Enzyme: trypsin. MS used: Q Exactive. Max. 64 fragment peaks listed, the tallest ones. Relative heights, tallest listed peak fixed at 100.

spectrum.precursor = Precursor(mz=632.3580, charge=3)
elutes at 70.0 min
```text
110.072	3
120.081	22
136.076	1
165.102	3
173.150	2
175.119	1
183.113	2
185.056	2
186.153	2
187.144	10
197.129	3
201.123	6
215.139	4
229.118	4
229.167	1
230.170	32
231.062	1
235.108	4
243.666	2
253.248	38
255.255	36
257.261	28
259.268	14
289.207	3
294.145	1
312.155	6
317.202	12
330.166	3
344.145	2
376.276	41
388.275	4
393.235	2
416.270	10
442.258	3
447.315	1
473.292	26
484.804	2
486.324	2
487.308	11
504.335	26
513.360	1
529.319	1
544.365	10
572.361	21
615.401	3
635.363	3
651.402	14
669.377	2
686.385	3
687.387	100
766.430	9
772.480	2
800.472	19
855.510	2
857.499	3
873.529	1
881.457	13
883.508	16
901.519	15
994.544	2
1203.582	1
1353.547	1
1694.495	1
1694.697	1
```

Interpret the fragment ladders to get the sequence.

The 3+ precursor ion, m/z 632.3580, has neutral mass 1894.052 Da.

The y series goes from the C-terminus, and its starting value is water plus a proton (19.018):
y1 376.276: +357.258 = K(+229.16)
y2 504.335: +128.059 = Q
y3 651.402: +147.067 = F
y4 766.430: +115.028 = D
y5 881.457: +115.027 = D
y6 994.544: +113.087 = L/I
From: last y ion; to: whole peptide (MH+); difference: 900.52 = an open gap

The b series goes from the N-terminus, and its starting value is a proton (1.007):
b1 317.202: +316.195 = S with the terminal +229.16
b2 416.270: +99.068 = V
b3 473.292: +57.022 = G
b4 572.361: +99.069 = V
b5 687.387: +115.026 = D
b6 800.472: +113.085 = L/I
b7 901.519: +101.047 = T

The matching peptide is [TMT6plex]-SVGVDLTLDDFQK[TMT6plex]; 1894.045 Da is its calculated mass. These steps cannot tell L from I.

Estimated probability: 0.99
Peak identities: {"imm. F": 120.081, "internal LT-CO": 187.144, "internal LT-H2O": 197.129, "internal DL-CO": 201.123, "internal LT": 215.139, "internal DL": 229.118, "intact tag": 230.170, "internal DD": 231.062, "a1": 289.207, "internal DLT-H2O": 312.155, "b1": 317.202, "internal DLT": 330.166, "internal LDD": 344.145, "y1": 376.276, "a2": 388.275, "b2": 416.270, "b3": 473.292, "y2-H2O": 486.324, "y2-NH3": 487.308, "y2": 504.335, "a4": 544.365, "b4": 572.361, "y3": 651.402, "b5-H2O": 669.377, "b5": 687.387, "y4": 766.430, "a6": 772.480, "b6": 800.472, "a7": 873.529, "y5": 881.457, "b7-H2O": 883.508, "b7": 901.519, "y6": 994.544}